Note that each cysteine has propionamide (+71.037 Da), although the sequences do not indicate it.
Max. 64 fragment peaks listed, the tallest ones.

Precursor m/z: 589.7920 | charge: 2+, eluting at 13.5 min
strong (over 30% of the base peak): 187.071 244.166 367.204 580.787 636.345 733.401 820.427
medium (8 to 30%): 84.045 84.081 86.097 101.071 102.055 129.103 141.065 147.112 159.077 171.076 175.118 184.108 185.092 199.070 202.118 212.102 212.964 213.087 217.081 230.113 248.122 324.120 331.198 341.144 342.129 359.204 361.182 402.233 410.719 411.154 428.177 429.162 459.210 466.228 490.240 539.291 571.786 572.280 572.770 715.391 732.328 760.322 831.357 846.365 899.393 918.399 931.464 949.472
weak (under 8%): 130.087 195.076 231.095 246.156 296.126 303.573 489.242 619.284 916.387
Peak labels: 84.045: imm. E-H2O, 84.081: imm. K-NH3, 101.071: a1, 102.055: imm. E, 129.103: y1-H2O, 130.087: y1-NH3, 141.065: internal AS-H2O, 147.112: y1, 159.077: internal AS, 185.092: internal SP, 199.070: internal ES-H2O, 202.118: a2, 212.102: b2-H2O, 213.087: b2-NH3, 217.081: internal ES, 230.113: b2, 231.095: internal TE, 244.166: y2, 331.198: y3, 341.144: b3-H2O, 342.129: b3-NH3, 367.204: y7++, 402.233: y4, 410.719: y8++, 428.177: b4-H2O, 429.162: b4-NH3, 459.210: b9-H2O++, 466.228: y9-H2O++, 490.240: internal PPHAS, 539.291: y5, 580.787: p-H2O++, 636.345: y6, 715.391: y7-H2O, 733.401: y7, 760.322: b7-NH3, 820.427: y8, 831.357: b8-NH3, 918.399: b9-NH3, 931.464: y9-H2O, 949.472: y9
Peptide matches:
- QTESPPHASPK, probability 99%
Modified residues: none
Formula: C50H79N15O18
Monoisotopic mass: 1177.5728 Da
Share of listed intensity explained: 73%
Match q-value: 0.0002
Organism: Bos taurus
Stretches of unproven order: Q1-T2

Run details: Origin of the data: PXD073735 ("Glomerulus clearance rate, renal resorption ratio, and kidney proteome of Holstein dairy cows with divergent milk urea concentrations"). The sample was taken from Bos taurus. Sample details: strain: German Holstein; material: kidney cortex and medulla; medium: total mixed ration, 15% crude protein. The proteins underwent trypsin digestion. Data acquired on Q Exactive HF.